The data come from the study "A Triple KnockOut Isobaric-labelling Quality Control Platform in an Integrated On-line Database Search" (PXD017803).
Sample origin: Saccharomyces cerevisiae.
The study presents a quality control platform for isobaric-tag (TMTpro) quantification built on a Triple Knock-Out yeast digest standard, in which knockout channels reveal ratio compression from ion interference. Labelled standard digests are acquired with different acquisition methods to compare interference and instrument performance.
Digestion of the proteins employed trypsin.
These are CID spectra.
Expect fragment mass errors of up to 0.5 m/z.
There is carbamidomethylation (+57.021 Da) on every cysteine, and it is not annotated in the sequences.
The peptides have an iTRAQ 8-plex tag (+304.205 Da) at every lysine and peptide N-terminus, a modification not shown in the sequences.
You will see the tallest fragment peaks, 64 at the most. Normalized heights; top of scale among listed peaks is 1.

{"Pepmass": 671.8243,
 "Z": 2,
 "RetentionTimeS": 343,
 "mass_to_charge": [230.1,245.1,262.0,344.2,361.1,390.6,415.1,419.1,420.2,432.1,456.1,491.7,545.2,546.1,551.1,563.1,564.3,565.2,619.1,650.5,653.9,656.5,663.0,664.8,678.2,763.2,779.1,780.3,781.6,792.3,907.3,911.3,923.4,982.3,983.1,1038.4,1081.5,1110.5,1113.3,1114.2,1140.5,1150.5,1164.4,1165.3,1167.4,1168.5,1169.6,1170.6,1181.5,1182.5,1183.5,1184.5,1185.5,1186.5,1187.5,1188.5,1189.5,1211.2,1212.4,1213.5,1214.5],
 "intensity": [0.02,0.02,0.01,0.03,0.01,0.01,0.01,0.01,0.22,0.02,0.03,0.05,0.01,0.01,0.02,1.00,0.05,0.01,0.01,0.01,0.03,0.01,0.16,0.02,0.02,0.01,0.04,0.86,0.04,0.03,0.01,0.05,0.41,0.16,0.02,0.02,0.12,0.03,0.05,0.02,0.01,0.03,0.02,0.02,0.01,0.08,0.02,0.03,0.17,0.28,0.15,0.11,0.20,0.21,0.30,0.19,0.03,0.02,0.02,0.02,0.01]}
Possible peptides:
#1 DMNDMAVSR [0.99]
Mods: only the fixed ones
Share of listed intensity explained: 59%
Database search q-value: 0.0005
Protein: ATPase GET3 (GET3, Q12154)
Location: 96-104
Species: Saccharomyces cerevisiae
Stretches of unproven order: N3-D4
Interpreted peaks: {"245.1": "y2-NH3", "344.2": "y3-NH3", "420.2": "b1", "432.1": "y4", "551.1": "b2", "563.1": "y5", "564.3": "y5 M+1", "663.0": "prec-H2O^2", "780.3": "b4", "792.3": "y7", "911.3": "b5", "923.4": "y8", "982.3": "b6", "983.1": "b6 M+1", "1081.5": "b7", "1150.5": "b8-H2O", "1168.5": "b8", "1169.6": "b8 M+1"}